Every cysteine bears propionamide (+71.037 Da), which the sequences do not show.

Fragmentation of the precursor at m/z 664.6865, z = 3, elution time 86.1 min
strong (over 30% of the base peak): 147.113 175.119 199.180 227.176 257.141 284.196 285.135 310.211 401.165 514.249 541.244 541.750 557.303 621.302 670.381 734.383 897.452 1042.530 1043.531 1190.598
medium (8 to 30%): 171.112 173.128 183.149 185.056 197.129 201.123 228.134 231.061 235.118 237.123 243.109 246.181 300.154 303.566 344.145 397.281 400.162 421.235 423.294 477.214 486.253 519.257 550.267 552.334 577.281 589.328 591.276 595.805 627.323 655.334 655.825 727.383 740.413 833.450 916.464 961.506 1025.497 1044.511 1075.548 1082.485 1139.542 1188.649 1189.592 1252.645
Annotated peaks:
175.119 → y1
550.267 → y4
621.302 → y5
734.383 → y6
897.452 → y7
1025.497 → y8
1139.542 → y9
1252.645 → y10
231.061 → b2
344.145 → b3
401.165 → b4
514.249 → b5
627.323 → b6
740.413 → b7
557.303 → y5-CH4SO
833.450 → y7-CH4SO
961.506 → y8-CH4SO
1075.548 → y9-CH4SO
486.253 → a5
284.196 → IGI internal
397.281 → IGII internal
519.257 → INQY internal
Suggested sequence: DDIGIILINQYIAEM[Oxidation]VR
Conf.: 0.99
Other possibilities: n/a
Modified residues: oxidation on M15
Theoretical neutral mass: 1991.0398 Da
Mass error: -1.0 ppm
Share of listed intensity explained: 41%
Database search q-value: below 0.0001
Order not fixed by the main ion series: E14-V16

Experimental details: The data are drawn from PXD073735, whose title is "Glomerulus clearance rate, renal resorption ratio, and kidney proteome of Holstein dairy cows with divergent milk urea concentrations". Derived from Bos taurus. The sample: strain: German Holstein; material: kidney cortex and medulla; medium: total mixed ration, 15% crude protein. The protein sample was treated with trypsin for digestion. Instrument: Q Exactive HF.